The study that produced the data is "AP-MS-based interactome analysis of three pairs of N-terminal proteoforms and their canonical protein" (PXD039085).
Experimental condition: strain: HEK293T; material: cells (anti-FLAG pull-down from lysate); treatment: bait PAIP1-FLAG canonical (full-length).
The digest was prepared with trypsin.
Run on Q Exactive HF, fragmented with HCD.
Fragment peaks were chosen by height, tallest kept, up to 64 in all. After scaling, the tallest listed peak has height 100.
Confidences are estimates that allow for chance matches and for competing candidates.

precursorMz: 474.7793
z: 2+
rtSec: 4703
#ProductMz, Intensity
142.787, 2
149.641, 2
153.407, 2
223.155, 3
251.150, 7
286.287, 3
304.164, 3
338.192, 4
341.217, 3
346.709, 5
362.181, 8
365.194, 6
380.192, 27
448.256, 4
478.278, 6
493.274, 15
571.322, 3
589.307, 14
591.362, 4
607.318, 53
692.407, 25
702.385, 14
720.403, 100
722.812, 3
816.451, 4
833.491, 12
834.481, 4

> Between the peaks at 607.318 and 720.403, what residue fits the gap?
The separation is 113.085, consistent with leucine or isoleucine (L/I) at residue mass 113.084.

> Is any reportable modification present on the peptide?
No, there is none to report.

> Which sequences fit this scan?
ELHINLIP
ID confidence: strong, 95%

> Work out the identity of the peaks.
m/z 380.192: b3
m/z 493.274: b4
m/z 607.318: b5
m/z 304.164: b5(2+)
m/z 720.403: b6
m/z 833.491: b7
m/z 362.181: b3-H2O
m/z 589.307: b5-H2O
m/z 702.385: b6-H2O
m/z 816.451: b7-NH3
m/z 692.407: a6
m/z 223.155: int LH-CO
m/z 251.150: int LH
m/z 341.217: int INL
m/z 365.194: int HIN
m/z 478.278: int LHIN

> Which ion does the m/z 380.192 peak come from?
The ion b3 gives the peak at m/z 380.192; it corresponds to the first 3 residues (ELH), charge 1+.

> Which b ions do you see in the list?
b3, b4, b5, b6 and b7.

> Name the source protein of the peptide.
Heat shock protein HSP 90-alpha A2 (HSP90AA2P, Q14568), residues 75 to 82 (not unique: other genes encoding it, 1).

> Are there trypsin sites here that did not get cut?
No site was missed.